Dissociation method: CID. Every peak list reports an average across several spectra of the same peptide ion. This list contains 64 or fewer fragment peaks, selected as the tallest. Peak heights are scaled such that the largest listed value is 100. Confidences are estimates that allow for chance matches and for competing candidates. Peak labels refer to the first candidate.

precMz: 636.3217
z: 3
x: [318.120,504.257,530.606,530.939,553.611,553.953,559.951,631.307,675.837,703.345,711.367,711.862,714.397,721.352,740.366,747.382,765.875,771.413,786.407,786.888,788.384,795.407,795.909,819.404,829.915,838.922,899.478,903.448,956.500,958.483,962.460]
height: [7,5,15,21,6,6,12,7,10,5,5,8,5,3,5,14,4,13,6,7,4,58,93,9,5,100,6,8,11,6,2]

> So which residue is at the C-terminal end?
Lysine, i.e. K.

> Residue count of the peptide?
A total of 19 residues.

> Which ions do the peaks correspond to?
y4 at 504.257, y6 at 714.397, y7 at 771.413, y8 at 899.478, y9 at 956.500, y13^2+ at 675.837, y14^2+ at 711.367, y16^2+ at 795.407, y16^3+ at 530.606, y17^2+ at 838.922, y18^2+ at 903.448, b3 at 318.120, y16-H2O^2+ at 786.407, y16-NH3^2+ at 786.888, y17-H2O^2+ at 829.915, y16^3+ 13C at 530.939, y14^2+ 13C at 711.862, y16^2+ 13C at 795.909

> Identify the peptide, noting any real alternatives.
  TESPAAGHSIGQGPLDLEK (confidence 99%)